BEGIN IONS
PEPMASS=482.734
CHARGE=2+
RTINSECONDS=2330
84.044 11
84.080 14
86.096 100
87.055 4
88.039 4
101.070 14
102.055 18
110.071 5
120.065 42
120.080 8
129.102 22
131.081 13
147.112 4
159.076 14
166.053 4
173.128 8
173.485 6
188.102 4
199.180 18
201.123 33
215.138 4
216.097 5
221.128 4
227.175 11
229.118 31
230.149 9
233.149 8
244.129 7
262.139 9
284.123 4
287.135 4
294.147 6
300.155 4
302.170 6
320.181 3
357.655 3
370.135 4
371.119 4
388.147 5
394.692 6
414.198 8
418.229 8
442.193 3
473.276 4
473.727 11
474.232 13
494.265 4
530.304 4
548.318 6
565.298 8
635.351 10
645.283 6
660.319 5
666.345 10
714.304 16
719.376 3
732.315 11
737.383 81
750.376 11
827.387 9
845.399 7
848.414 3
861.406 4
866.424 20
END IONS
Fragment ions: 84.044 imm Q-NH3, 86.096 imm L/I, 88.039 imm D, 101.070 imm Q, 102.055 y1-H2O+, 120.065 y1+, 131.081 a2+, 159.076 b2+, 215.138 y2-H2O+, 233.149 y2+, 287.135 b3+, 302.170 y3-H2O+, 320.181 y3+, 388.147 internal QGSD, 473.727 precursor-H2O++, 474.232 precursor-H2O++ isotope, 645.283 b7+, 660.319 y7-H2O+, 714.304 b8-H2O+, 732.315 b8+, 827.387 b9-H2O+, 845.399 b9+
Candidate: SAQGSDVSLT
Match confidence: high
Backbone bonds with an ion: 5 of 9
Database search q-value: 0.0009
Measured neutral mass: 963.453 Da

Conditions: Organism of origin: Homo sapiens. The sample: run type: fraction series; strain: SK-N-MC expressing HLA-A*02:01; material: cells; health: Ewing sarcoma; treatment: interferon gamma; dose: 100 IU/mL; time: 24 h; extract: HLA class I peptides (bb7.2 immunoprecipitation); fraction: 9. No enzymatic digestion preceded the measurement of these peptides. Peptides were fragmented with HCD and the spectra were recorded on Orbitrap Fusion.